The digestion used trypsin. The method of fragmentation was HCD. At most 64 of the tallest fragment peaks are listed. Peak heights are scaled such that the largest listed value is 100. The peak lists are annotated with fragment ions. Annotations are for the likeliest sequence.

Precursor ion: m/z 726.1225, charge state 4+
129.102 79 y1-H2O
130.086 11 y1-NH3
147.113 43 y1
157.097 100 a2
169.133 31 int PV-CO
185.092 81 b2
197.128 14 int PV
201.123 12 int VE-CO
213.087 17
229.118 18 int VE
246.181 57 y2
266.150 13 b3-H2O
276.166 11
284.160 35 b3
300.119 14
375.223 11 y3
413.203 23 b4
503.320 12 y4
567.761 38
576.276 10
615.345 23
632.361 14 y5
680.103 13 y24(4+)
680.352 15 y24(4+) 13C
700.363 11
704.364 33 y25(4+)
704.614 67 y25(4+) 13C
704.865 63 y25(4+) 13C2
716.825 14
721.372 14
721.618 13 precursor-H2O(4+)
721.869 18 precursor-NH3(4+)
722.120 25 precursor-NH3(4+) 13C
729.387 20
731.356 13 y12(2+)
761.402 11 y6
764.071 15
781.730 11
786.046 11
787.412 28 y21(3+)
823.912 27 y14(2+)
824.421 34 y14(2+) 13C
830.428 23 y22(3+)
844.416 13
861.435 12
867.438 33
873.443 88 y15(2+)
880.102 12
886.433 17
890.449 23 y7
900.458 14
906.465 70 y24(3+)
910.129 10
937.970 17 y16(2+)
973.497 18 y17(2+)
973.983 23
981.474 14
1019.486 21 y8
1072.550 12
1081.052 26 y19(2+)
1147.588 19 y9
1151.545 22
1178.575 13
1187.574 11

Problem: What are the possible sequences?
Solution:
1. SPVEEAKSKAEVGKGEQKEEEEKEVK, probability 0.99